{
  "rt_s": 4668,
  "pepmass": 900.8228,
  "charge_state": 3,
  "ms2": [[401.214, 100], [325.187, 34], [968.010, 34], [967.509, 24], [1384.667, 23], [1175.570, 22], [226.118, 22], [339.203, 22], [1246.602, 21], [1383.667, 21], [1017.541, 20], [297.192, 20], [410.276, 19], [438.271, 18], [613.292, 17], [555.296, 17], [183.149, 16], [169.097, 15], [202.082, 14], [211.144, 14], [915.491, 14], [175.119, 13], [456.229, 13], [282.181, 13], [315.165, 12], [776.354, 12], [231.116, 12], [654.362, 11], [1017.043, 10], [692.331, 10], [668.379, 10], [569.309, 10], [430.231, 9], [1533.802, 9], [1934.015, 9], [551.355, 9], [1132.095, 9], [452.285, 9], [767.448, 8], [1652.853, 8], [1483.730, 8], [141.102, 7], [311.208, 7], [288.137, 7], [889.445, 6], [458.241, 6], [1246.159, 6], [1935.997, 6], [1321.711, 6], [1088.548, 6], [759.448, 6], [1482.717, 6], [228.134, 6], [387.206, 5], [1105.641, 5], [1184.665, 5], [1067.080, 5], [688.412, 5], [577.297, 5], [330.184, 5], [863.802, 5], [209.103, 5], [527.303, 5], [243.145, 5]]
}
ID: LPAGVMVVPAIGLVHASAQLYPDPER, very high
Mass error: -0.1 ppm
Intensity explained: 82%
Observed mass: 2699.447 Da
Order not shown by the fragments: L1-P2, P9-I11, A18-Q19, P22-D23, P24-E25
Peak annotations: internal PA-CO (141.102) | internal PA (169.097) | y1 (175.119) | a2 (183.149) | internal HA (209.103) | b2 (211.144) | internal PAG (226.118) | internal AGV (228.134) | internal VM (231.116) | b3 (282.181) | internal GVM (288.137) | a4 (311.208) | internal PAGV (325.187) | internal VMV (330.184) | b4 (339.203) | internal GVMV (387.206) | y3 (401.214) | a5 (410.276) | b5 (438.271) | internal PAIGL (452.285) | internal PAGVM (456.229) | internal PAIGLV (551.355) | internal PAGVMV (555.296) | b6 (569.309) | y5 (613.292) | b7 (668.379) | y12++ (692.331) | b8 (767.448) | y6 (776.354) | y7 (889.445) | y18++ (967.509) | y18++ 13C (968.010) | y19++ (1017.043) | y19++ 13C (1017.541) | y9 (1088.548) | b12 (1105.641) | y21++ (1132.095) | y10 (1175.570) | y11 (1246.602) | y12 (1383.667) | y12 13C (1384.667) | y13 (1482.717) | y13 13C (1483.730) | y15 (1652.853) | y18 (1934.015)
Probable second peptide in the scan: SNLIGMGVIPLQFPEGK (2+, m/z 900.49): b2 (202.082) | b3 (315.165) | y4 (430.231) | y5 (577.297) | y8 (915.491) | y11 (1184.665)

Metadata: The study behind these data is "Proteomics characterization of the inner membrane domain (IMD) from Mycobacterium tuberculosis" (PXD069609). The sample was obtained from Mycobacterium tuberculosis TBR27. Conditions of this sample: material: inner membrane domain fraction; medium: Middlebrook 7H9 with OADC. Proteins were subjected to digestion with trypsin. Instrument = Q Exactive.